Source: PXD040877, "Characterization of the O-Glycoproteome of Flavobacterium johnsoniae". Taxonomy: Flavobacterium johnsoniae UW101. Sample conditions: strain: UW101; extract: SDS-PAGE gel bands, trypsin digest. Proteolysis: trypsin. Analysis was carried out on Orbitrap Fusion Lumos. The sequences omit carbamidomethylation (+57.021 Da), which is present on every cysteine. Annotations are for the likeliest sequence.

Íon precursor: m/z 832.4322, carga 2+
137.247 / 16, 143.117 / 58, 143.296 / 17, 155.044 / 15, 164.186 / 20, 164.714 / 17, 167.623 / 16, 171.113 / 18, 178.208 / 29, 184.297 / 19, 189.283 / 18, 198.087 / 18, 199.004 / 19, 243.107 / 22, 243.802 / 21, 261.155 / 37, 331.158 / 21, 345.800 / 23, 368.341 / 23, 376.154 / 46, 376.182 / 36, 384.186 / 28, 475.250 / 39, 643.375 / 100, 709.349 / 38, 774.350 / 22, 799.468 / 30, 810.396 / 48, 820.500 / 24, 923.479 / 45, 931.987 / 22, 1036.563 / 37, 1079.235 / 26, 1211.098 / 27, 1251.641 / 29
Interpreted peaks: 143.117 = a2, 171.113 = b2, 261.155 = y2, 376.182 = y3, 475.250 = y4, 709.349 = y6, 810.396 = y7, 923.479 = y8, 1036.563 = y9
Call: GLQNNTILTSFVDNK
Certainty: confident
Modified residues: none
Elemental formula: C72H118N20O25
Calculated mass: 1662.8577 Da
Error: -4.7 ppm
Matched intensity: 35%
Backbone bonds with an ion: 8 of 14
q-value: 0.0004
From protein: Two component regulator three Y domain protein (Fjoh_1559, A5FJN1)
Protein positions: 292-306
Taxon: Flavobacterium johnsoniae
Neutral mass: 1662.850 Da